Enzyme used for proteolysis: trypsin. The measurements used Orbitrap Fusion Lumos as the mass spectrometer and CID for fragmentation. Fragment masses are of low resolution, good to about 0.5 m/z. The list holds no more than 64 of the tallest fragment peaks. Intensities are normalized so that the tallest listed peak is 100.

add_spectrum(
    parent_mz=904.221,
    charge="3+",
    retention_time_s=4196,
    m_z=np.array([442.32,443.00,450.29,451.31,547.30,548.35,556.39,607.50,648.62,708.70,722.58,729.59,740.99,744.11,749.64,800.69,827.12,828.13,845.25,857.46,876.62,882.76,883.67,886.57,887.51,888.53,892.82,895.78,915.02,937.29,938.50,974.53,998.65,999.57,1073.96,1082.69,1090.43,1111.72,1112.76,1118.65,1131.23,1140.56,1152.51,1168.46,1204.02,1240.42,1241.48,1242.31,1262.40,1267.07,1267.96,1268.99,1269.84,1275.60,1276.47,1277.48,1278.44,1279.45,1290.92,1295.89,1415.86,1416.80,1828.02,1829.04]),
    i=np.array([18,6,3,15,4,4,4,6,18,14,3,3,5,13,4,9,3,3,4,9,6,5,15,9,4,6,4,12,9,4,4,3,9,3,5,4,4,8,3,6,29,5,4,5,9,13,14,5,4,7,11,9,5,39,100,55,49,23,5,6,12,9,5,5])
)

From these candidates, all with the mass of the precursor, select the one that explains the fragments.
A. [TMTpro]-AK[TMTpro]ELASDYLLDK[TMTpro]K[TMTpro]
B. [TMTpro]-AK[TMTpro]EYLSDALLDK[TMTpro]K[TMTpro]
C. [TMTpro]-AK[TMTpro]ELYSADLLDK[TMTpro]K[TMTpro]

Answer: B
Matched b and y ions stand at 13 for A, 19 for B and 15 for C.

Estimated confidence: 99%
Ion assignments:
442.32	y2++
451.31	y1
556.39	y4++
607.50	b5++
648.62	y6++
708.70	b7++
744.11	b8++
749.64	y8++
800.69	b9++
857.46	b10++
883.67	y2
998.65	y3
999.57	y3 13C
1082.69	b4-H2O
1111.72	y4
1112.76	y4 13C
1168.46	y12++
1295.89	y6
1415.86	b7
1416.80	b7 13C
1828.02	b11
1829.04	b11 13C